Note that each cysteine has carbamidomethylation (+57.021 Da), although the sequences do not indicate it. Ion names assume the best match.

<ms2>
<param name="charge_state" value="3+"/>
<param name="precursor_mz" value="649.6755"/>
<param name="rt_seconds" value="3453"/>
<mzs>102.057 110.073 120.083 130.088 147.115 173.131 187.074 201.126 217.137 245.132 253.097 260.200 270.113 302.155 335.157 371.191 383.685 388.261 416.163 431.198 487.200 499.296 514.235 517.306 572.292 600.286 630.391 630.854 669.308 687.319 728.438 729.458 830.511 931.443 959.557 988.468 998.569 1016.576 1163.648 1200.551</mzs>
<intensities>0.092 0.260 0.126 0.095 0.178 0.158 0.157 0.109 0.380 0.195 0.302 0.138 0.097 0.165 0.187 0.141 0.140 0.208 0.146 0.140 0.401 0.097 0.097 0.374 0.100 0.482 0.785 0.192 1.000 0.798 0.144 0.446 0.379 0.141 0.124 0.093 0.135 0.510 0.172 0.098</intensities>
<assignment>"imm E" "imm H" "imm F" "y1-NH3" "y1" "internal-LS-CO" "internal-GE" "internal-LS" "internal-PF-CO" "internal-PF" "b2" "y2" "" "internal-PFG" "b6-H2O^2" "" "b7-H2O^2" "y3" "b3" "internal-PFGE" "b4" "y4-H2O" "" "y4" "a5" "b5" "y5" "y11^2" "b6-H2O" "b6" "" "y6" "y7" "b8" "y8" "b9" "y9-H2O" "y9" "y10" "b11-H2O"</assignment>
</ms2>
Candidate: HDYALSPFGETVLEQLK [almost certain, 99%]
Modifications: none | Molecular formula: C89H135N21O28 | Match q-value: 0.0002 | Organism: Carnobacterium divergens | Order taken from the database: H1-D2

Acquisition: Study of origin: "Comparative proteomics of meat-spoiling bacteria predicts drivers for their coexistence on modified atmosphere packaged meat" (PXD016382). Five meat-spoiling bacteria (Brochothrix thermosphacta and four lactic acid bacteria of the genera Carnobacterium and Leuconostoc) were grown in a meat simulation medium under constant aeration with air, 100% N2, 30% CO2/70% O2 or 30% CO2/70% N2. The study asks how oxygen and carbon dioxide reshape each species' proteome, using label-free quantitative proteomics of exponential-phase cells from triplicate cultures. Conditions of this sample: material: bacterial cells; medium: meat simulation medium; time: exponential growth phase. Cleavage enzyme: trypsin. Which instrument and fragmentation? Q Exactive HF-X and HCD.